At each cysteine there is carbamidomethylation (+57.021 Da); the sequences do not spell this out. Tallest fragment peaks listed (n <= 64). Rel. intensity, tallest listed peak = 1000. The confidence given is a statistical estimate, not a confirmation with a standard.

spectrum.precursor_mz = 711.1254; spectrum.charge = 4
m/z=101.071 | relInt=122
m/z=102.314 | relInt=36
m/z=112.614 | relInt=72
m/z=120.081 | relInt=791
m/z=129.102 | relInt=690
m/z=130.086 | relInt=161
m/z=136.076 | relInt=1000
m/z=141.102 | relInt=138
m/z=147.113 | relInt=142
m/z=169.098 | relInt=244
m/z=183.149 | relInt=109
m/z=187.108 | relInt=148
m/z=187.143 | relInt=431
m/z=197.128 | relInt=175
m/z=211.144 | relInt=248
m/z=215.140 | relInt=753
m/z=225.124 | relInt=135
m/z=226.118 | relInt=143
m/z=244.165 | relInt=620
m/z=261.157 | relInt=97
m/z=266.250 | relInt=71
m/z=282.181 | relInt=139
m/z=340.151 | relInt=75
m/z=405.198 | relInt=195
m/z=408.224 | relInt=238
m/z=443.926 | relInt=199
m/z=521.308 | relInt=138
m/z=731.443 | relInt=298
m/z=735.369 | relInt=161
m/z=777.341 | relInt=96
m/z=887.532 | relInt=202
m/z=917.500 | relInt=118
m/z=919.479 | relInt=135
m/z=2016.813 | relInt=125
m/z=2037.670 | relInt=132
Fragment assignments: 101.071 -> immonium Q | 120.081 -> immonium F | 129.102 -> y1-H2O | 130.086 -> y1-NH3 | 136.076 -> immonium Y | 147.113 -> y1 | 211.144 -> b2-NH3 | 244.165 -> y2 | 282.181 -> internal IAP | 735.369 -> b6 | 917.500 -> y8 | 919.479 -> b8
Peptide matches:
#1 KVYTENIAPALVEEFGYTTIMQVPK | 60%
#2 none of these | 40%

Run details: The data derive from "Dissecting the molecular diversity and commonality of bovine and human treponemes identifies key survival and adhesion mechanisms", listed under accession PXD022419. Recorded for this sample: material: cell pellet. Proteins were subjected to digestion with trypsin. Instrument | Q Exactive.